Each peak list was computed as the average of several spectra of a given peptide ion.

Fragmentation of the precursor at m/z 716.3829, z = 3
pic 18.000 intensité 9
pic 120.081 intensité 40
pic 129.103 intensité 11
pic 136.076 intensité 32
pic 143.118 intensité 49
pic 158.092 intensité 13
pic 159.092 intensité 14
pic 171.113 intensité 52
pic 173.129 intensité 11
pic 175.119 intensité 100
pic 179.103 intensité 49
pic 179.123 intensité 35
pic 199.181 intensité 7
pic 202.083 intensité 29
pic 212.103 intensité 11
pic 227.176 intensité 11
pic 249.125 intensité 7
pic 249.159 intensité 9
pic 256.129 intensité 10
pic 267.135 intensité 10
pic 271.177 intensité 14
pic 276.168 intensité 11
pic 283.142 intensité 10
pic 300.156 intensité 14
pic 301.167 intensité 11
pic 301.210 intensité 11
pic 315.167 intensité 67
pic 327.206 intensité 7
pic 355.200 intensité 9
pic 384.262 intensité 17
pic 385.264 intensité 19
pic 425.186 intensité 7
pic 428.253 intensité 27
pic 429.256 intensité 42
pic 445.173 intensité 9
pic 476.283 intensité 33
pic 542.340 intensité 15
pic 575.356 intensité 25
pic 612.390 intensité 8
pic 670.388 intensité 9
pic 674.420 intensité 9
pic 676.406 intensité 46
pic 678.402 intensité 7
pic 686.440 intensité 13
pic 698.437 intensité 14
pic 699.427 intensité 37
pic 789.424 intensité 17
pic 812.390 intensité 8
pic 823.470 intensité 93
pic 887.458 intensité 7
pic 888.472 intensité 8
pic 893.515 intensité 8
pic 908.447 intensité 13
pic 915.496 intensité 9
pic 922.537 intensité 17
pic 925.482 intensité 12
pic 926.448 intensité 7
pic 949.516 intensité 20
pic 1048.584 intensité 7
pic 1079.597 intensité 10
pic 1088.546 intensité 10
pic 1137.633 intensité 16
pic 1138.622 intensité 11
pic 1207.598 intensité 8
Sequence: AVEPGTVLNEGGTVFTVSLTR
Confidence: 99%
PTMs: none
Chemical formula: C94H155N25O32
Monoisotopic mass: 2146.1270 Da
Share of listed intensity explained: 52%
From protein: UPF0194 membrane protein YbhG (ybhG, P75777)
Protein positions: 219-239
Organism: Escherichia coli
Order not shown by the fragments: A1-V2, P4-E10, G11-T13, S18-L19
Annotation: 175.119 = y1+, 823.470 = y7+, 315.167 = internal-GGTV, 171.113 = b2+, 143.118 = a2+, 676.406 = y6+, 120.081 = imm F, 476.283 = y4+, 428.253 = internal-TVLN, 575.356 = y5+, 922.537 = y8+, 1137.633 = y11+, 300.156 = b3+, 158.092 = y1-NH3+, 1138.622 = y11+ M+1, 276.168 = y2+, 256.129 = internal-PGT, 355.200 = internal-PGTV, 915.496 = y18-H2O++, 1207.598 = b13-H2O+, 249.125 = internal-FT, 327.206 = internal-VLN

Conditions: Sample origin: Escherichia coli. Note that fragmentation was by HCD.